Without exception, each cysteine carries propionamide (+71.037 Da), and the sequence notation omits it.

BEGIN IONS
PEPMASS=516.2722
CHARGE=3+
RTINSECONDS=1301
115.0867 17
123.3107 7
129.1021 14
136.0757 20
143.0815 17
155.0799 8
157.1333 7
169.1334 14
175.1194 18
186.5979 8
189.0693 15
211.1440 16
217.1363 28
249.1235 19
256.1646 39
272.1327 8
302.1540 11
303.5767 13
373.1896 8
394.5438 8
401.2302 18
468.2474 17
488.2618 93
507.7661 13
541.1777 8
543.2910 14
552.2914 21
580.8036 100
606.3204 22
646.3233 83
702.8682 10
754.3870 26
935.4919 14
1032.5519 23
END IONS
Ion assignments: 175.1194 is y1 +R, 606.3204 is y6, 935.4919 is y10, 468.2474 is y10^2, 1032.5519 is y11 +P, 552.2914 is y12^2 +A, 580.8036 is y13^2 +G, 646.3233 is y14^2 +M, 702.8682 is y15^2 +I, 143.0815 is b2 +AA, 256.1646 is b3 +I, 507.7661 is y11-H2O^2, 543.2910 is y12-H2O^2, 115.0867 is a2, 155.0799 is internal PG, 189.0693 is internal MG, 302.1540 is internal IMG, 373.1896 is internal AIMG
Peptide: AAIMGAPGSGKGTVSSR - 0.99
Mods: none
Formula: C63H111N21O22S
Monoisotopic mass: 1545.7933 Da
Mass error: +0.9 ppm
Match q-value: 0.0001
Organism: Bos taurus
Precursor neutral mass: 1545.795 Da

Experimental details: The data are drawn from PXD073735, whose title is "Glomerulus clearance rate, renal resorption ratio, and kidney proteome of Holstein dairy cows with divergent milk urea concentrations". The sample under study is from Bos taurus. Sample conditions: strain: German Holstein; material: kidney cortex and medulla; medium: total mixed ration, 15% crude protein. The digesting enzyme was trypsin. Which instrument? Q Exactive HF.